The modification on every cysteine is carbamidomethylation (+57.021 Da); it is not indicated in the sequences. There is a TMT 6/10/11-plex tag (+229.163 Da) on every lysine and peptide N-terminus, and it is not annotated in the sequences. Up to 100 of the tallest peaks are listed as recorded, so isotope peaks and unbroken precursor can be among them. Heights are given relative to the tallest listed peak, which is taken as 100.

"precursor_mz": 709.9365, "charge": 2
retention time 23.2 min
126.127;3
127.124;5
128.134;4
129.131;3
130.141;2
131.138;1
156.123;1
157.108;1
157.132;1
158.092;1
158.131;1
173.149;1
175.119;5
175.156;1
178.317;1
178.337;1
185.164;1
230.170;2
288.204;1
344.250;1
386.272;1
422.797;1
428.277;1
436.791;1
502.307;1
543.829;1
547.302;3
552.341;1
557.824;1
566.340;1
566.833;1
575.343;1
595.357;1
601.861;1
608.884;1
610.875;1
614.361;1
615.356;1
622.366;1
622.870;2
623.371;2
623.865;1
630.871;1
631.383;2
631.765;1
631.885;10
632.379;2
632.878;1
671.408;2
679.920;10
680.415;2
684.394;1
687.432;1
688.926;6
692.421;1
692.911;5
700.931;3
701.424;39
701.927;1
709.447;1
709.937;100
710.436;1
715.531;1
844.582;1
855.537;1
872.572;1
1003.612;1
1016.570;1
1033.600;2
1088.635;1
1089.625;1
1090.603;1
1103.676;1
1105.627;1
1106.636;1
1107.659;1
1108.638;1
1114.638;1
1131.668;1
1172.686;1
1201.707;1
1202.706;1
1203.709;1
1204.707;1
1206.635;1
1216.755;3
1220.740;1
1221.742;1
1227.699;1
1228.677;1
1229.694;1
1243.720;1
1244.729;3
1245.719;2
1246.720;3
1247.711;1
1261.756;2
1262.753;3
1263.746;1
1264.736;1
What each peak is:
175.119: y1 +R
288.204: y2 +L
547.302: y4 +MQ
1033.600: y6 +KE
386.272: b1 +R
872.572: b3 +KE
1003.612: b4 +M
502.307: b4 2+
1131.668: b5 +Q
566.340: b5 2+
157.108: y1-H2O
158.092: y1-NH3
1016.570: y6-NH3
855.537: b3-NH3
1114.638: b5-NH3
557.824: b5-NH3 2+
614.361: b6-NH3 2+
715.531: a2
844.582: a3
1103.676: a5
700.931: precursor-H2O 2+
701.424: precursor-NH3 2+
709.937: precursor 2+
230.170: whole tag
126.127: reporter
127.124: reporter
128.134: reporter
129.131: reporter
130.141: reporter
131.138: reporter
701.927: precursor-NH3 2+ M+1
710.436: precursor 2+ M+1
Candidates: {"RKEMQLR": "95%"}
Modifications: only the fixed ones; Monoisotopic mass: 1417.8593 Da; Source protein: Splicing factor, proline- and glutamine-rich (SFPQ, P23246); Protein's organism: Homo sapiens; Observed mass: 1417.858 Da; Stretches of unproven order: K2-E3

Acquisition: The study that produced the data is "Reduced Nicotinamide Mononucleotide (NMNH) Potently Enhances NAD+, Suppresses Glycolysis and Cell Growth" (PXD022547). The sample was obtained from Homo sapiens. Conditions of this sample: material: cultured cells. Digestion protease: trypsin. Note that the data were acquired on Orbitrap Fusion Lumos with HCD fragmentation.